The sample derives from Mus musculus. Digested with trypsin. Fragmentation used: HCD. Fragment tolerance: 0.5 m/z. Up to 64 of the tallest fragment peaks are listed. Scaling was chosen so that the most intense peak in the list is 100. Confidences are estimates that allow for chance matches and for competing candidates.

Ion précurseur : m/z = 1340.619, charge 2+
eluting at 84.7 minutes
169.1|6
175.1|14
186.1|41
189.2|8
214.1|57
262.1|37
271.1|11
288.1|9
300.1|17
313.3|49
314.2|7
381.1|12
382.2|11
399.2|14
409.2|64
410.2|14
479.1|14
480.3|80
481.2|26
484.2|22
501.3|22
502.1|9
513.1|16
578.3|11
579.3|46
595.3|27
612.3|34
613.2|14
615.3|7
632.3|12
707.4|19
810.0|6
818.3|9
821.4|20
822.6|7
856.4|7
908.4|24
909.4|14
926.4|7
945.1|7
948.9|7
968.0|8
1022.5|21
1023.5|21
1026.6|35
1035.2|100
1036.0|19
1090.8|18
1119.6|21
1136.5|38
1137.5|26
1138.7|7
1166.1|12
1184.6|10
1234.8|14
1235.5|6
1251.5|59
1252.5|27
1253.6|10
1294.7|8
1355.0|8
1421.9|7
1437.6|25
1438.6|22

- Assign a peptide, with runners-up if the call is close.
  NVVNGQPFSNWWDNNSNQVAFSR [99%]

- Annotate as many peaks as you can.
  175.1 y1
186.1 a2
214.1 b2
262.1 y2
313.3 b3
399.2 a4
409.2 y3
480.3 y4
481.2 y4 iso1
484.2 b5
579.3 y5
595.3 b6-NH3
612.3 b6
613.2 b6 iso1
707.4 y6
821.4 y7
856.4 b8
908.4 y8
909.4 y8 iso1
926.4 b9-NH3
1022.5 y9
1035.2 y17^2
1119.6 y10-NH3
1136.5 y10
1137.5 y10 iso1
1184.6 y20^2
1251.5 y11
1252.5 y11 iso1
1437.6 y12
1438.6 y12 iso1

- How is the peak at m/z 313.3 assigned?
  The peak at m/z 313.3 is assigned to b3, which represents the first 3 residues (NVV), charge 1+.

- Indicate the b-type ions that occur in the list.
  b2, b3, b5, b6 and b8.

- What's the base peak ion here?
  m/z 1035.2 = y17^2; the last 17 residues (PFSNWWDNNSNQVAFSR), charge 2+.

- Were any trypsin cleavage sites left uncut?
  Missed sites: 0.